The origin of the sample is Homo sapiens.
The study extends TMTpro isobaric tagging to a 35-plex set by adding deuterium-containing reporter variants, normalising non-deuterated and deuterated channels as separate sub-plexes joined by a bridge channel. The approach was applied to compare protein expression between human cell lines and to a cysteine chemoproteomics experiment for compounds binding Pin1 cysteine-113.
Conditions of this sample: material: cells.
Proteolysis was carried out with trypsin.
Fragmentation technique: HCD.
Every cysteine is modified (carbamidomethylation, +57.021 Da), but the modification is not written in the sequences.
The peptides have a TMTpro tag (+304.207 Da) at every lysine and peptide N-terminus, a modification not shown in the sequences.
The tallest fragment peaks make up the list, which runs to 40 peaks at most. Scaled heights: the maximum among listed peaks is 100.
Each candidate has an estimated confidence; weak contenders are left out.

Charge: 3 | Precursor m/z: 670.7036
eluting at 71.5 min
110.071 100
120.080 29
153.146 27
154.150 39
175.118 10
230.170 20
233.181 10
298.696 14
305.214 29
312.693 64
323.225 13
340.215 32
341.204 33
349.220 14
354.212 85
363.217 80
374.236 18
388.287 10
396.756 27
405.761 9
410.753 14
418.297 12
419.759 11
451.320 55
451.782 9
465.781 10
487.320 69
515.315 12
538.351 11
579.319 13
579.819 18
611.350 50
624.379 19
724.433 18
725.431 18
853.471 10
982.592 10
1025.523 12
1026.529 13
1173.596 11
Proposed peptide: S[-18.0106]LHTLFGDELCK - highly likely, 90%
Formula: C78[13C]14H146N18[15N]4O25S
Precursor error: -0.6 ppm
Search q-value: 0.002
Protein: Albumin (ALB, P02769)
Organism: Bos taurus
Neutral mass: 2009.089 Da
Order not shown by the fragments: G7-D8
Ions assigned:
mz,ion
110.07,immonium H
354.21,b4-H2O^2+
363.22,b4^2+
487.32,b2
312.69,b3^2+
451.32,y1
611.35,y2
120.08,immonium F
305.21,cleaved tag
624.38,b3
374.24,b1
725.43,b4
579.82,b8^2+ 13C
724.43,y3
410.75,b5-H2O^2+
579.32,b8^2+
1026.53,y6 13C
1025.52,y6
419.76,b5^2+
853.47,y4